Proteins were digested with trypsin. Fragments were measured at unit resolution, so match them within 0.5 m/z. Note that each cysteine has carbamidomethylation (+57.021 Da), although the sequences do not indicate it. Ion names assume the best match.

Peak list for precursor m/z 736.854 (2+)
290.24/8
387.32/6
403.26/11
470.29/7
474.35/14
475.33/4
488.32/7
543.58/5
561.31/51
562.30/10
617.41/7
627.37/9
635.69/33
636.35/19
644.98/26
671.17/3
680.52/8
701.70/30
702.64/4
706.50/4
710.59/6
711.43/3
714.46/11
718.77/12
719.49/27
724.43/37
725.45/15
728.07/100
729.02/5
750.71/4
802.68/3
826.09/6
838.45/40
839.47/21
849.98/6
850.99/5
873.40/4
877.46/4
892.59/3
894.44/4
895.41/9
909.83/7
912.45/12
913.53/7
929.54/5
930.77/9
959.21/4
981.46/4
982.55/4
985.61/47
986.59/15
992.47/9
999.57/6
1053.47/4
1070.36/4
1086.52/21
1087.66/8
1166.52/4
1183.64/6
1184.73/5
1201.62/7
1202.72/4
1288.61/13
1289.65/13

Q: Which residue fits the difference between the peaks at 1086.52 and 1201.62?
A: The observed gap, 115.10, agrees with the residue mass of aspartate (D), 115.03.

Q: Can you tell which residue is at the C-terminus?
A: R, arginine.

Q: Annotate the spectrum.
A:
- 290.24: y2
- 403.26: y3
- 474.35: y4
- 561.31: y5
- 724.43: y6
- 838.45: y7
- 985.61: y8
- 1086.52: y9
- 1201.62: y10
- 1288.61: y11
- 644.98: y11^2
- 680.52: y12^2
- 387.32: b4
- 488.32: b5
- 912.45: b8
- 999.57: b9
- 706.50: y6-18
- 470.29: b5-18
- 617.41: b6-18
- 894.44: b8-18
- 895.41: b8-17
- 981.46: b9-18
- 1053.47: b10-17
- 1166.52: b11-17
- 728.07: prec-18^2
- 475.33: y4 13C
- 562.30: y5 13C
- 725.45: y6 13C
- 839.47: y7 13C
- 913.53: b8 13C
- 986.59: y8 13C
- 1087.66: y9 13C
- 1202.72: y10 13C
- 1289.65: y11 13C

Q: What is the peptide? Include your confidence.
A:
1) LASDTFNYSAIDR - confident, 99%

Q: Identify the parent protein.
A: Phosphatidylinositol 4-kinase type 2 (CGI_10009014, K1PPV5), residues 292 to 304; the same sequence is also encoded elsewhere (other genes: 3).

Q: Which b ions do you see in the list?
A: b4, b5, b8 and b9.

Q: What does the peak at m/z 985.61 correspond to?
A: For m/z 985.61, the assignment is y8: the last 8 residues (FNYSAIDR), charge 1+.